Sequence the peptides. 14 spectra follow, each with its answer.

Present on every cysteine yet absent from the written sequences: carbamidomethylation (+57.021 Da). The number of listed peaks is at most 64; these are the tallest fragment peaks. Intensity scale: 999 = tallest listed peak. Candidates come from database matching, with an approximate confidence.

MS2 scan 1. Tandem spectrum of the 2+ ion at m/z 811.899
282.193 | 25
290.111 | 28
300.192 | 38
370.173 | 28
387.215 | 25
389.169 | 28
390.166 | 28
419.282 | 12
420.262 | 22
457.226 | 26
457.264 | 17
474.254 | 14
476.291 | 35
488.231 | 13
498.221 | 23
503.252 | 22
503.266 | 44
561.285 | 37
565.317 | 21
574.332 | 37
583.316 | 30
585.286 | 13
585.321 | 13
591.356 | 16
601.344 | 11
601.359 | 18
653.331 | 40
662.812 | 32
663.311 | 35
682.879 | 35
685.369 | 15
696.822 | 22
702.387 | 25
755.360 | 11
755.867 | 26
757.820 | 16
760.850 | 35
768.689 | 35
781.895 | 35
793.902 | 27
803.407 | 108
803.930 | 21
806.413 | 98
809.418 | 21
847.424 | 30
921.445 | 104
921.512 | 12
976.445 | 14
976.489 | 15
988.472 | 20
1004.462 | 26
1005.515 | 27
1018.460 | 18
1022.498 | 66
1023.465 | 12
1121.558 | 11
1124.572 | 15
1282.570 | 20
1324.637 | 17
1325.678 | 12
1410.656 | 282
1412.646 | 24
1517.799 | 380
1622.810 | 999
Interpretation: LVSSDVTDSENGSKGK (90%)
Calculated monoisotopic mass: 1621.7795 Da
Precursor neutral mass: 1621.783 Da
Assignments:
- 300.19: b3
- 476.29: y5
- 561.29: y11++
- 583.32: b6-H2O
- 696.82: y14-H2O++
- 702.39: b7
- 755.36: y15++
- 803.41: parent-NH3++
- 806.41: y8
- 921.45: y9
- 1022.50: y10
- 1121.56: y11
- 1410.66: y14
- 1622.81: parent

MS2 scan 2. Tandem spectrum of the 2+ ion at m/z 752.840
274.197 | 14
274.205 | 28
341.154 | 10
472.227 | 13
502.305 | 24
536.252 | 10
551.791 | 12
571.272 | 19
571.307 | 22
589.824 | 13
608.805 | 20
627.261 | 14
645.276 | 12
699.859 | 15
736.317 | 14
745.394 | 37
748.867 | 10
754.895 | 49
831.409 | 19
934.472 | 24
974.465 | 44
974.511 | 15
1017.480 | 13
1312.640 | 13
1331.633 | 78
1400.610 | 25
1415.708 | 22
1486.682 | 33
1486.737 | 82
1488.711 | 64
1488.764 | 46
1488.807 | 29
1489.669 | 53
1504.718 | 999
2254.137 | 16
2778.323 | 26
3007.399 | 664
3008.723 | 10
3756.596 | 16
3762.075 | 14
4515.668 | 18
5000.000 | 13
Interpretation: [Acetyl]-MDNKNDQDIDVR (90%)
Calculated monoisotopic mass: 1503.6624 Da
Precursor neutral mass: 1503.665 Da
Assignments:
- 502.31: y4
- 551.79: y9++
- 608.81: y10++
- 627.26: b5-H2O
- 645.28: b5
- 745.39: y6
- 974.47: y8
- 1331.63: y11

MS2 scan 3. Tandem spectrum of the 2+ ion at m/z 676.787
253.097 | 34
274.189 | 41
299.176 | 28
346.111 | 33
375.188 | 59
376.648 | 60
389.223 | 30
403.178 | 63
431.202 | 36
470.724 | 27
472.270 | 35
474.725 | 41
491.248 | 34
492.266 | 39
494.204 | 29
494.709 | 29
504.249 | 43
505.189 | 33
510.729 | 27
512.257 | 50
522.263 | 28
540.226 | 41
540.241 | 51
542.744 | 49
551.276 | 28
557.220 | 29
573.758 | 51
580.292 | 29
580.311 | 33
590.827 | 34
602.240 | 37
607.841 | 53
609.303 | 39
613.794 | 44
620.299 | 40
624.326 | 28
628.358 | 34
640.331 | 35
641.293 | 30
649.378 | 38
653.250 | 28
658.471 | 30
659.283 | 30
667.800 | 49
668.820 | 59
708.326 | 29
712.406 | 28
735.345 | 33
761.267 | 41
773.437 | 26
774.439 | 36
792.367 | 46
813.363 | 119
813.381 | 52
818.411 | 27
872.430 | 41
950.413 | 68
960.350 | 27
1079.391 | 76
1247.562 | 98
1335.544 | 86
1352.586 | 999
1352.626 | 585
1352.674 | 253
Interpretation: CELHGHDDDVR (90%)
Calculated monoisotopic mass: 1351.5575 Da
Precursor neutral mass: 1351.559 Da
Assignments:
- 274.19: y2
- 504.25: y4
- 540.23: b4
- 602.24: y5-NH3
- 950.41: y8
- 1079.39: b9

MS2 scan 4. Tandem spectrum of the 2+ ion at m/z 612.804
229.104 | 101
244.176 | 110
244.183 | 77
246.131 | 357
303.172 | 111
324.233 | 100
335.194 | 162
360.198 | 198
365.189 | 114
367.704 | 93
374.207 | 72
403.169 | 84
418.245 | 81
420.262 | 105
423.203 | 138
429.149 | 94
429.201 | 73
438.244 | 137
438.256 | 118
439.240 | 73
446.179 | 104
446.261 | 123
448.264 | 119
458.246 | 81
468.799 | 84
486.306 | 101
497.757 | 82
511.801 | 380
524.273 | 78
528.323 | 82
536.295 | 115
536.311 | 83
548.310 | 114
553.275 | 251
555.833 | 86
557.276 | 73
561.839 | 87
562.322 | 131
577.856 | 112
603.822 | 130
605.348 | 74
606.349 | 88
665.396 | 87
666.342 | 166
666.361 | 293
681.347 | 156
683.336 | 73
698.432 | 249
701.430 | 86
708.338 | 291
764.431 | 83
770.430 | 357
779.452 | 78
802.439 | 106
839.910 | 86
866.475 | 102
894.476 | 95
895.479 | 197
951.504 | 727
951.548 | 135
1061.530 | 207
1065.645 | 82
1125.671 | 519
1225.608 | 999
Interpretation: CIGDLIDGHPK (99%)
Calculated monoisotopic mass: 1223.5969 Da
Precursor neutral mass: 1223.593 Da
Assignments:
- 246.13: a2
- 423.20: int(IDGH)
- 438.24: y4
- 446.18: b4
- 524.27: y10-NH3++
- 553.28: y5
- 666.36: y6
- 779.45: y7
- 894.48: y8
- 951.50: y9

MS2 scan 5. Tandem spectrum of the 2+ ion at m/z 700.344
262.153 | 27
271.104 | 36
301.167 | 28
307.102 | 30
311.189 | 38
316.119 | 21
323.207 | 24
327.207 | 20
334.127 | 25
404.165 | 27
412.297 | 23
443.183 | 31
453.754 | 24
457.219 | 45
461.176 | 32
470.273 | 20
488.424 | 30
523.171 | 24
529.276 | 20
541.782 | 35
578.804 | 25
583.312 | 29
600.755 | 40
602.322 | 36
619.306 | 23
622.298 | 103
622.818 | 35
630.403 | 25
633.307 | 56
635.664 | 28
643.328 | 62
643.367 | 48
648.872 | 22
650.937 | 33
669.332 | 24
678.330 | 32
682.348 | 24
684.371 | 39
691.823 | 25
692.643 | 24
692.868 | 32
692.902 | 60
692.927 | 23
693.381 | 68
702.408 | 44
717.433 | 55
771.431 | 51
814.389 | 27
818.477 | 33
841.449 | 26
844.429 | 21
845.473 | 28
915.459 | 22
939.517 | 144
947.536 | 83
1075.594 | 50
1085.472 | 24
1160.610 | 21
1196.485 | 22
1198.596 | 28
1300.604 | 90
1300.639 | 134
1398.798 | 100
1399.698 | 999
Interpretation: VGSGCPAKGFYTR (90%)
Calculated monoisotopic mass: 1398.6714 Da
Precursor neutral mass: 1398.673 Da
Assignments:
- 461.18: b5
- 622.30: y11++
- 643.33: y5
- 691.82: parent-NH3++
- 814.39: b9
- 939.52: y8
- 1300.60: y12

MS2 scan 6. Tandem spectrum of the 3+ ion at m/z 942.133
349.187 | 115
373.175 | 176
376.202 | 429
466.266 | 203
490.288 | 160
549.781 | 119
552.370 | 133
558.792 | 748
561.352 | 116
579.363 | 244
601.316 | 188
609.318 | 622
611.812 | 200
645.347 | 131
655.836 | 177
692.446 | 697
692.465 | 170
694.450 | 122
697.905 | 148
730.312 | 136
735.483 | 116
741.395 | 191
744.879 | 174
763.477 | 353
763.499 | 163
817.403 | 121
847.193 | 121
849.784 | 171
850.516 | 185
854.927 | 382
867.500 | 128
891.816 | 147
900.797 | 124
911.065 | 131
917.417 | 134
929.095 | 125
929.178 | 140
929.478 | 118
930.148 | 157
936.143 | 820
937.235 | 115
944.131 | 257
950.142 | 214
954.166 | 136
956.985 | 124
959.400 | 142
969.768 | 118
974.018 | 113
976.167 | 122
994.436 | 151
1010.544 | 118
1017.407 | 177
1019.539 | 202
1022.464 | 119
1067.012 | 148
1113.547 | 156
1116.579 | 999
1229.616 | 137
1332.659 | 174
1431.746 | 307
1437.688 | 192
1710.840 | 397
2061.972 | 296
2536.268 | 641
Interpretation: IASPPIIASCYYGVDTPSSNELISNR (90%)
Calculated monoisotopic mass: 2823.3749 Da
Precursor neutral mass: 2823.377 Da
Assignments:
- 373.18: int(GVDT)
- 376.20: y3
- 466.27: b5
- 549.78: y10-H2O++
- 558.79: y10++
- 561.35: b6-H2O
- 579.36: b6
- 609.32: y11++
- 692.45: b7
- 735.48: a8
- 744.88: y14++
- 763.48: b8
- 817.40: y15-H2O++
- 850.52: b9
- 936.14: parent-H2O+++
- 1010.54: b10
- 1019.54: y9
- 1022.46: y18-H2O++
- 1116.58: y10
- 1332.66: y12
- 2536.27: b24

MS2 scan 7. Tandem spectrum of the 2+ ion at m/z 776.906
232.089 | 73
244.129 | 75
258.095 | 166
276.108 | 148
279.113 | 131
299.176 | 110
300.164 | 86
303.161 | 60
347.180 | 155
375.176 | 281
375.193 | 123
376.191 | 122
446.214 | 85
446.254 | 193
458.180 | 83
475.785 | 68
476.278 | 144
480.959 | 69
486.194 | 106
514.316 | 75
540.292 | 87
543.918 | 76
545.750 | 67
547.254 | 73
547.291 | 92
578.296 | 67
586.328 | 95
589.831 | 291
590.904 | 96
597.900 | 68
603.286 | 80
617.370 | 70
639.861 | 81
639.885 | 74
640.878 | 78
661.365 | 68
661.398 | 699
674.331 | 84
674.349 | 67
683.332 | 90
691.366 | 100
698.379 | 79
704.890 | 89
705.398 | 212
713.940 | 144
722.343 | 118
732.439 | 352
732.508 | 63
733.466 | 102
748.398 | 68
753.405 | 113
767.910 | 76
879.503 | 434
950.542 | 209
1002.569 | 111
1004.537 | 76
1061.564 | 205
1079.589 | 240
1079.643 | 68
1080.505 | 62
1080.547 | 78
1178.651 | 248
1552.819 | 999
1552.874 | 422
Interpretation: GSMVVEAFAGKDTLK (99%)
Calculated monoisotopic mass: 1551.7967 Da
Precursor neutral mass: 1551.797 Da
Assignments:
- 258.10: b3-H2O
- 276.11: b3
- 347.18: a4
- 375.18: b4
- 476.28: y4
- 540.29: y10++
- 589.83: y11++
- 603.29: b6
- 661.40: y6
- 674.33: b7
- 704.89: y13++
- 732.44: y7
- 748.40: y14++
- 767.91: parent-H2O++
- 879.50: y8
- 950.54: y9
- 1061.56: y10-H2O
- 1079.59: y10
- 1178.65: y11
- 1552.82: parent

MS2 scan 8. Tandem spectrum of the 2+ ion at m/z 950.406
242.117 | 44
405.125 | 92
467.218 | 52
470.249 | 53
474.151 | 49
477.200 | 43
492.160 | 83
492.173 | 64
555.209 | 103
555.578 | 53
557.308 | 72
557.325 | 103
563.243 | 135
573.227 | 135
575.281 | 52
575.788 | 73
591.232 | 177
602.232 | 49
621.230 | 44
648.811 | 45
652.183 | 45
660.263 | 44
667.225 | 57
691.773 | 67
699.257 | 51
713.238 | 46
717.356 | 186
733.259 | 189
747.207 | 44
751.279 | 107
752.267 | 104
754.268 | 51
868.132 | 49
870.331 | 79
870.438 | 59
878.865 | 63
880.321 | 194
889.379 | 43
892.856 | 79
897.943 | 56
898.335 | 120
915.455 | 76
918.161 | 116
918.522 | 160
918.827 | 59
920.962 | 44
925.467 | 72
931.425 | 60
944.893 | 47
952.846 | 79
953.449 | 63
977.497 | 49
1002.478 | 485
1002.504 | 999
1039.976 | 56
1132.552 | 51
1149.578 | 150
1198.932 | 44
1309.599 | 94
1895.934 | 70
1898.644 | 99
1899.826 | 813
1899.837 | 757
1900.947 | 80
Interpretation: SSDDSVCFPSTCPWVR (90%)
Calculated monoisotopic mass: 1898.7927 Da
Precursor neutral mass: 1898.797 Da
Assignments:
- 405.13: b4
- 474.15: b5-H2O
- 492.16: b5
- 557.33: y4
- 573.23: b6-H2O
- 575.28: y9++
- 575.79: y9++ 13C
- 591.23: b6
- 717.36: y5
- 733.26: b7-H2O
- 870.33: a8
- 880.32: b8-H2O
- 898.34: b8
- 1002.48: y8
- 1132.55: y9-NH3
- 1149.58: y9
- 1309.60: y10
- 1899.83: parent

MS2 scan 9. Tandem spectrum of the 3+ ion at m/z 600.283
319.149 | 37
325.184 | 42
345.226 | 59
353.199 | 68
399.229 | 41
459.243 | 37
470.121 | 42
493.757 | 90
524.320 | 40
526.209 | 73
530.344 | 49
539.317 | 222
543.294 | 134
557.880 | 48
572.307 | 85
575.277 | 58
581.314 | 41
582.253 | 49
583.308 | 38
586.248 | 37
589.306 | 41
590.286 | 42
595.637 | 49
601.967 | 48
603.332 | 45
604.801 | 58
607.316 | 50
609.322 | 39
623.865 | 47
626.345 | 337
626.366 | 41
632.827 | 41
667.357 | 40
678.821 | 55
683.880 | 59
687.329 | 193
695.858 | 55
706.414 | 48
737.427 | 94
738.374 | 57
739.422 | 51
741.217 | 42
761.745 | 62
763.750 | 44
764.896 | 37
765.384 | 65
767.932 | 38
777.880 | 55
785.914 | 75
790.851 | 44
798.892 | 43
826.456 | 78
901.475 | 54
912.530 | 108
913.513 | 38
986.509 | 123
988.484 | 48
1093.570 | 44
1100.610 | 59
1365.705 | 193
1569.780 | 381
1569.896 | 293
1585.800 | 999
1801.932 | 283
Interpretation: NDPVCNICSISGHVAR (90%)
Calculated monoisotopic mass: 1797.8250 Da
Precursor neutral mass: 1797.827 Da
Assignments:
- 345.23: y3
- 493.76: y9++
- 539.32: y5
- 607.32: y11++
- 609.32: y6-NH3
- 626.35: y6
- 678.82: y12-NH3++
- 687.33: y12++
- 739.42: y7
- 826.46: y8
- 986.51: y9
- 1569.78: y14

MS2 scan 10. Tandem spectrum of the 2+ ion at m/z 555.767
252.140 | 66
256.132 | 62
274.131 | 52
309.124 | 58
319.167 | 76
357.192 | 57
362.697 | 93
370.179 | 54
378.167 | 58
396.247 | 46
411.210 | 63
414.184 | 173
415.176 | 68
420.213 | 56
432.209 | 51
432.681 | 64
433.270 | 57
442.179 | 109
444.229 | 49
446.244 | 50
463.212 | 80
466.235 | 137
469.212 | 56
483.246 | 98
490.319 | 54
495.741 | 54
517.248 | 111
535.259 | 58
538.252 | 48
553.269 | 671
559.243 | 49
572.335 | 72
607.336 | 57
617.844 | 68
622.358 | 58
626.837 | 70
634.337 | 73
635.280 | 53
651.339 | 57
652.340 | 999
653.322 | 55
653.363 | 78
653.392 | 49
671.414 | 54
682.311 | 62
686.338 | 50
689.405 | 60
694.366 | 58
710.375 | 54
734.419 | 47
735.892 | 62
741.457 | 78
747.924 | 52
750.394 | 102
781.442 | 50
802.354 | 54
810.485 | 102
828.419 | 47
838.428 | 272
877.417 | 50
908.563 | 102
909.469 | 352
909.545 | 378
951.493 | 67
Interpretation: SNAWVSFDGK (90%)
Calculated monoisotopic mass: 1109.5142 Da
Precursor neutral mass: 1109.519 Da
Assignments:
- 319.17: y3
- 357.19: int(AWV)
- 442.18: b4-NH3
- 466.24: y4
- 535.26: y5-H2O
- 553.27: y5
- 652.34: y6

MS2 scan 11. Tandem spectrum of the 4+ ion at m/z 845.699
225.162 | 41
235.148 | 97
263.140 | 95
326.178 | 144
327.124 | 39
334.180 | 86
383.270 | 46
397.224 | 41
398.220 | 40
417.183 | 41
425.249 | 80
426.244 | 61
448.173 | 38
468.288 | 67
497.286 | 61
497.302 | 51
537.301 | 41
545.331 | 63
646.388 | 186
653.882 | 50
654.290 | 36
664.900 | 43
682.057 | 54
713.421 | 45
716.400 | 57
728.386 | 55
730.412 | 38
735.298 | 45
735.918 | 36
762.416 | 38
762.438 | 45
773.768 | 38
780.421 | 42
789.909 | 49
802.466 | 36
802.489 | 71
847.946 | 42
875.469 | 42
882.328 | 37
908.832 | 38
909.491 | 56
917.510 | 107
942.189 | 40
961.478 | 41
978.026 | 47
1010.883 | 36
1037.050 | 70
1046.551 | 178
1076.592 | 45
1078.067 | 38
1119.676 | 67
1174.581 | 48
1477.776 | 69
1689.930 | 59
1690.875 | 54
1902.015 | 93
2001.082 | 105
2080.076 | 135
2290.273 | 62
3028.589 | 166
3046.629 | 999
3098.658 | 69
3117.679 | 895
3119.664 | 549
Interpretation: YVAPEVVPVKYGGLSKDSPFTVEDGVTEAVVK (90%)
Calculated monoisotopic mass: 3378.7599 Da
Precursor neutral mass: 3378.767 Da
Assignments:
- 235.15: a2
- 263.14: b2
- 334.18: b3
- 545.33: y5
- 646.39: y6
- 728.39: b14-NH3++
- 762.42: y29++++
- 780.42: b15++
- 802.47: y8
- 917.51: y9
- 1046.55: y10
- 3028.59: y29-H2O
- 3046.63: y29
- 3117.68: y30

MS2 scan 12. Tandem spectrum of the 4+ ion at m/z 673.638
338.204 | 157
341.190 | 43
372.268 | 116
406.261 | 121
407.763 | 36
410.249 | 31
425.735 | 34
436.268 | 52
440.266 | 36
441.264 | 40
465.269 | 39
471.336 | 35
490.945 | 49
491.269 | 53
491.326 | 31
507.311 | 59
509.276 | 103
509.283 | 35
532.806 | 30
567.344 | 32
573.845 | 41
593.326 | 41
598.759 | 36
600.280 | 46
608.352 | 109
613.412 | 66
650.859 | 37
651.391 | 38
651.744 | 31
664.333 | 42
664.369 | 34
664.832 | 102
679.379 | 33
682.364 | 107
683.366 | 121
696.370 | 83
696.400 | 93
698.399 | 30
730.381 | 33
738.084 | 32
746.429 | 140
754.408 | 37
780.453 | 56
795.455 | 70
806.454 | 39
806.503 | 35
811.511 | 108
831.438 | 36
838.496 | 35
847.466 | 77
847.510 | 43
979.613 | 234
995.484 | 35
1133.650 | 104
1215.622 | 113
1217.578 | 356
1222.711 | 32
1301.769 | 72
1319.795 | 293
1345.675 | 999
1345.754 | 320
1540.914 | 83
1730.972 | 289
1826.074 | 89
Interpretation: LAKGPGGDVAPVAAPAPAATPAPTAAVPKK (90%)
Calculated monoisotopic mass: 2690.5119 Da
Precursor neutral mass: 2690.523 Da
Assignments:
- 372.27: y3
- 406.26: y8++
- 471.34: y4
- 567.34: y12-H2O++
- 613.41: y6
- 651.39: y14-H2O++
- 696.37: b8
- 795.46: b9
- 806.45: b19++
- 811.51: y8
- 979.61: y10
- 1133.65: b13
- 1222.71: y13
- 1301.77: y14-H2O
- 1319.80: y14
- 1540.91: y17-H2O
- 1826.07: y20

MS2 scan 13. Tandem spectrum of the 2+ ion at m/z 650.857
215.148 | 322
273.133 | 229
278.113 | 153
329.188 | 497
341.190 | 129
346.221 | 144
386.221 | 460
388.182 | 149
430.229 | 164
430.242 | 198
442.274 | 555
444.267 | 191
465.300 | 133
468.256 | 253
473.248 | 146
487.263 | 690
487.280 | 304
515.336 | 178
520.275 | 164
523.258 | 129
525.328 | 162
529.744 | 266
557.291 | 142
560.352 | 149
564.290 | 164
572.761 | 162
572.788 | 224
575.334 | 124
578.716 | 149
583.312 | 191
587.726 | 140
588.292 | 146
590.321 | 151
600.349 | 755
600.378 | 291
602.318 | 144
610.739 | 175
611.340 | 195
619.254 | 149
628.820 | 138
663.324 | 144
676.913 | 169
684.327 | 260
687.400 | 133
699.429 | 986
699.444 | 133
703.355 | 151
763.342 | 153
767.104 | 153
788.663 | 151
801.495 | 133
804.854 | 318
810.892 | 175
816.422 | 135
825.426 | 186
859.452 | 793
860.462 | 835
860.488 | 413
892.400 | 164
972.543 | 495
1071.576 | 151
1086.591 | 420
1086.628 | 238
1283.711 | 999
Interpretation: TLNLCVLTPNR (99%)
Calculated monoisotopic mass: 1299.6969 Da
From protein: ATP synthase epsilon chain, chloroplastic (atpE, P09468)
Organism: Arabidopsis thaliana
Precursor neutral mass: 1299.699 Da
Assignments:
- 329.19: b3
- 386.22: y3
- 430.23: y7++
- 442.27: b4
- 487.26: y4
- 583.31: y5-NH3
- 600.35: y5
- 699.43: y6
- 859.45: y7
- 860.46: y7 13C
- 972.54: y8
- 1086.59: y9

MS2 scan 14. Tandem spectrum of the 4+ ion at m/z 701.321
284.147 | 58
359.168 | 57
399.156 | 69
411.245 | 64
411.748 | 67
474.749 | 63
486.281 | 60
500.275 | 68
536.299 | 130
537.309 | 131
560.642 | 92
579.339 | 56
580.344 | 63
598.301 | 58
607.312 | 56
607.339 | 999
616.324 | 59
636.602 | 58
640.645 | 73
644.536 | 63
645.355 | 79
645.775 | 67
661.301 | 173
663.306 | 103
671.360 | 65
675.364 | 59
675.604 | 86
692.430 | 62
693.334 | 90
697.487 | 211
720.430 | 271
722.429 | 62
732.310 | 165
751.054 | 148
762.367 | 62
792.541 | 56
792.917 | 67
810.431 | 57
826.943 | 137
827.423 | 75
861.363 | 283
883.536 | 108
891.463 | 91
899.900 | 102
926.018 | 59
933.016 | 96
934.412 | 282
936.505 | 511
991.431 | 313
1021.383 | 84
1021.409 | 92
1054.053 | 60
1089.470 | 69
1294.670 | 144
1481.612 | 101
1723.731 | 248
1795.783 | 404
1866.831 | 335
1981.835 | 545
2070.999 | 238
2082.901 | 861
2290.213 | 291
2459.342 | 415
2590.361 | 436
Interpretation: RHEIAITDAASRPSFECEACYYR (99%)
Calculated monoisotopic mass: 2801.2650 Da
Precursor neutral mass: 2801.255 Da
Assignments:
- 411.25: b7++
- 411.75: b7++ 13C
- 536.30: b4
- 607.34: b5
- 692.43: a6
- 720.43: b6
- 732.31: y5
- 826.94: b15++
- 861.36: y6
- 891.46: b16++
- 936.51: b8
- 991.43: y16++
- 1021.38: y7
- 1089.47: y18-H2O++
- 1481.61: y11
- 1795.78: y14
- 1866.83: y15
- 1981.84: y16
- 2071.00: b18
- 2082.90: y17

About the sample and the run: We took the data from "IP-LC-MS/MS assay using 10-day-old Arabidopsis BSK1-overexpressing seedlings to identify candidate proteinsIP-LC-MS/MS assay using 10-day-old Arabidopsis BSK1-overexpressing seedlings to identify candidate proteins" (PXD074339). organism=Arabidopsis thaliana. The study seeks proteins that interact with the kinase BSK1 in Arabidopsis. Proteins were proteolysed with trypsin. Acquisition details: instrument timsTOF Pro, fragmentation CID.